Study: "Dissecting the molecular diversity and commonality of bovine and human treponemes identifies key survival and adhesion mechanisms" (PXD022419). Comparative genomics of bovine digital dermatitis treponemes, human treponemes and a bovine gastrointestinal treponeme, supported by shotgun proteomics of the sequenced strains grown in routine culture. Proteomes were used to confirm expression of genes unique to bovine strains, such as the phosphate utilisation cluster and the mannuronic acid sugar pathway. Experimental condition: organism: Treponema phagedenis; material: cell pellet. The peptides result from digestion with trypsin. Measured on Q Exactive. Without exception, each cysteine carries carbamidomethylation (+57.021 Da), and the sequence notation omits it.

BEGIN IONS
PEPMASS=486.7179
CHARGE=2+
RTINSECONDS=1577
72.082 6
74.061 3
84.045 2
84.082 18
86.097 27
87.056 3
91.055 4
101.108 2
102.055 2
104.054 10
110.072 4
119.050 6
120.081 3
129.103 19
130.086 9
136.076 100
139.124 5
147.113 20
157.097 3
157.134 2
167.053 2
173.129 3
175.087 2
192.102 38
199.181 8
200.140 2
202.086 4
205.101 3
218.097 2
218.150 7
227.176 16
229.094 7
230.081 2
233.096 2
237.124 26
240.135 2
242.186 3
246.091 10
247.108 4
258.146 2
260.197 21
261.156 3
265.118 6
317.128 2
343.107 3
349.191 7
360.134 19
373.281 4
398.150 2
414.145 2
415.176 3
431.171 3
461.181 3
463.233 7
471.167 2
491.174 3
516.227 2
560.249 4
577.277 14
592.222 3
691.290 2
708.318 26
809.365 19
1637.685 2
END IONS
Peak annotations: imm. T (74.061); imm. K-NH3 (84.082); imm. N (87.056); imm. K (101.108); imm. M (104.054); y1-H2O (129.103); y1-NH3 (130.086); imm. Y (136.076); y1 (147.113); y2-H2O (200.140); int(TM-CO) (205.101); int(MN-CO) (218.097); y2 (218.150); int(NN) (229.094); int(TM) (233.096); a2 (237.124); int(MN) (246.091); b2-H2O (247.108); b2 (265.118); int(NMA) (317.128); y3 (349.191); int(MNN) (360.134); int(NNMA) (431.171); int(TMNN) (461.181); y4 (463.233); int(MNNM) (491.174); y5-NH3 (560.249); y5 (577.277); y6-NH3 (691.290); y6 (708.318); y7 (809.365)
Candidate: YTMNNMAK, 99%
Formula: C40H65N11O13S2
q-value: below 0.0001
Order not shown by the fragments: none